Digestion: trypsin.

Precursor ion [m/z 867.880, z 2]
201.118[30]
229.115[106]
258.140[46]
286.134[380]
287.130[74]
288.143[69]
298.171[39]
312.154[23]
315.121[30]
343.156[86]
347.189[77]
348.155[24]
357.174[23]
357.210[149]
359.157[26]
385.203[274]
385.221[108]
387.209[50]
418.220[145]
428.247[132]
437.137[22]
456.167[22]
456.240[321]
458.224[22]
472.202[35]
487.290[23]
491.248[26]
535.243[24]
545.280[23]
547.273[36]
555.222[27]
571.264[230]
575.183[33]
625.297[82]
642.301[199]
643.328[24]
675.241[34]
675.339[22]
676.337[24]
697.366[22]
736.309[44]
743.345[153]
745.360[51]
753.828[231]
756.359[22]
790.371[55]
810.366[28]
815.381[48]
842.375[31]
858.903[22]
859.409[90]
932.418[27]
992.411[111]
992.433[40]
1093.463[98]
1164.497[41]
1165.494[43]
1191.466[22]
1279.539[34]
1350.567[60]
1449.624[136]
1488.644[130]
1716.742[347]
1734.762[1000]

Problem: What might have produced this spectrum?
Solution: DIGVADATDSDQEAAEK
Reliability: 0.99
Other candidates: none found

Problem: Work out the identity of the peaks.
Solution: a2 (201.118); b2 (229.115); a3 (258.140); b3 (286.134); int GVAD (343.156); y3 (347.189); int VADA (357.174); a4 (357.210); b4 (385.203); y4 (418.220); a5 (428.247); b5 (456.240); y5 (547.273); b6 (571.264); b7 (642.301); y6 (675.339); b8 (743.345); y15^2 (753.828); y7 (790.371); y16^2 (810.366); y9 (992.411); y10 (1093.463); y11 (1164.497); y11 iso1 (1165.494); y12 (1279.539); y13 (1350.567); y14 (1449.624); y15-18 (1488.644); p (1734.762)